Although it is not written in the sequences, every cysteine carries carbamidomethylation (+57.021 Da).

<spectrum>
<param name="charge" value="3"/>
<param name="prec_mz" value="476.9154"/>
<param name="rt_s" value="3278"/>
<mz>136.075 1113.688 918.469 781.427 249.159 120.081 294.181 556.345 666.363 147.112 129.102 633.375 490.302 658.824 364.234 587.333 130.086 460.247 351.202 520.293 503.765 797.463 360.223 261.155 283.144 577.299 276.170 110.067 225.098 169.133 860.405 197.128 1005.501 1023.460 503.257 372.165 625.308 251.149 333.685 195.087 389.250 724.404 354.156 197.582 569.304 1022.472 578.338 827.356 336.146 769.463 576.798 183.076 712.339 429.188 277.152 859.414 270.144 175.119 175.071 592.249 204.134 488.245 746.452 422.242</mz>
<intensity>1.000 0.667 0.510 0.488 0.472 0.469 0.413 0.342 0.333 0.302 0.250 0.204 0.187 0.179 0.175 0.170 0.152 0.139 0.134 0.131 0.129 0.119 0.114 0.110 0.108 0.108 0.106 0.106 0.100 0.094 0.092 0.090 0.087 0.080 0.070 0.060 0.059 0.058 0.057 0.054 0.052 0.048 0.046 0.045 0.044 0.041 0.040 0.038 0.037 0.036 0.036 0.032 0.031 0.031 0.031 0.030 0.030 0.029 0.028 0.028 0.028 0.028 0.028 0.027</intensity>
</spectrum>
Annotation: 120.08 is imm F, 129.10 is y1-H2O, 130.09 is y1-NH3, 136.08 is imm Y, 147.11 is y1, 195.09 is internal-HG, 197.13 is y3++, 225.10 is internal-SH, 249.16 is a2, 276.17 is y2-H2O, 277.15 is b2, 294.18 is y2, 354.16 is internal-FSH-H2O, 372.17 is internal-FSH, 429.19 is internal-FSHG, 490.30 is y4, 503.26 is y9++, 576.80 is y10++, 724.40 is y6, 781.43 is y7, 918.47 is y8, 1005.50 is y9
Call: LYFSHGFSPVFK
Posterior probability: 0.99
Calculated mass: 1427.7238 Da
Share of listed intensity explained: 53%
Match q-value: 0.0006
Source protein: Ketol-acid reductoisomerase, mitochondrial (SMACR_03111, A0A8S8ZUD5)
Residues: 172-183
Organism: Sordaria macrospora
Neutral mass: 1427.724 Da

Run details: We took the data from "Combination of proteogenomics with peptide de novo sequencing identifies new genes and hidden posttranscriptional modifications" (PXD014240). The biological source of the sample is Sordaria macrospora. Sample conditions: strain: R19027 (wild type); genotype: wild type; genome: PRJNA391581; material: mycelium; time: 7 days; medium: BMM liquid medium; method: trypsin digestion, pH 8. Protein digestion was performed with trypsin.